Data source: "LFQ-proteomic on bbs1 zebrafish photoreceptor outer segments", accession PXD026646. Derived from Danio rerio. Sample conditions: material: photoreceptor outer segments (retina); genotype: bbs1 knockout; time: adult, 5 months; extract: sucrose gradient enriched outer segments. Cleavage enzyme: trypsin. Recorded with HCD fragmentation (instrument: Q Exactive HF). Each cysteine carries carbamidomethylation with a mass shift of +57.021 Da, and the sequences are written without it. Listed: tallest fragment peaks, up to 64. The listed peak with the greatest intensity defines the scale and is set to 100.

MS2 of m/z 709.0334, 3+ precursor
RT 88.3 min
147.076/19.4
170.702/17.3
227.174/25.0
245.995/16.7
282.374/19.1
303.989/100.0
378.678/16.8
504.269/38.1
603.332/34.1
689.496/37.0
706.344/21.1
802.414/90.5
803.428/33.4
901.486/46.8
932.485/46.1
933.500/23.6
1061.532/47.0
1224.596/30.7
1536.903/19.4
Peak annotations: y4 = 504.269, y5 = 603.332, y8 = 932.485, y9 = 1061.532, y10 = 1224.596, b7 = 802.414, b8 = 901.486
Putative IDs:
1. HHITIAEVYESELVDIEK, probability 90%
Error: +2.1 ppm
Backbone bonds with an ion: 6 of 17
Source protein: Zgc:158643 (napbb, A1L245)
Location: 123-140
Taxon: Danio rerio
Observed mass: 2124.078 Da